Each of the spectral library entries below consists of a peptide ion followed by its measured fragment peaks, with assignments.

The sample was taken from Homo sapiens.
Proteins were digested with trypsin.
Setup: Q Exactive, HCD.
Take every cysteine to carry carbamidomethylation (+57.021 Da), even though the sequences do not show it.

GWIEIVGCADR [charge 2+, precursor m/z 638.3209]
110.072 7
120.082 12
129.103 13
130.067 7
132.082 14
136.078 12
141.104 8
147.115 16
159.095 12 immonium W
172.073 8
175.121 24 y1
185.166 16 IV-CO internal
187.089 10
213.162 7 IV internal
215.143 10 IE-CO internal
216.115 27 a2
230.080 29
243.137 27 IE internal
244.111 100 b2
246.185 8
272.179 11
287.102 7
343.167 9
357.196 21 b3
458.243 7 a4
486.238 22 b4
521.221 9 y4
578.242 66 y5
648.354 9
677.313 62 y6
761.430 23
790.398 45 y7
862.496 9
869.501 7
901.428 7 y8-H2O
919.441 65 y8
933.513 9
988.570 9
1032.537 26 y9
1033.528 8
Confidence: 0.99

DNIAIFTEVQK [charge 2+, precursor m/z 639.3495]
101.072 17 immonium Q
102.056 9 immonium E
104.054 15
105.067 8
110.073 18
120.082 14 immonium F
129.068 8
129.103 27 y1-H2O
130.067 20
132.083 9
136.077 15
143.120 9
147.114 19 y1
159.094 83
171.150 10
175.121 8
185.057 10
202.084 12 a2
205.104 9
211.847 10
217.138 20
229.120 11 EV internal
230.080 100 b2
233.098 8
240.100 10
258.158 13
275.175 11 y2
315.169 8 a3
343.165 37 b3
369.172 8
374.238 10 y3
394.178 8
414.200 22 b4
604.323 14 y5
751.405 47 y6
752.392 10
864.501 31 y7
926.461 10
935.528 42 y8
1268.643 8
Confidence: 0.99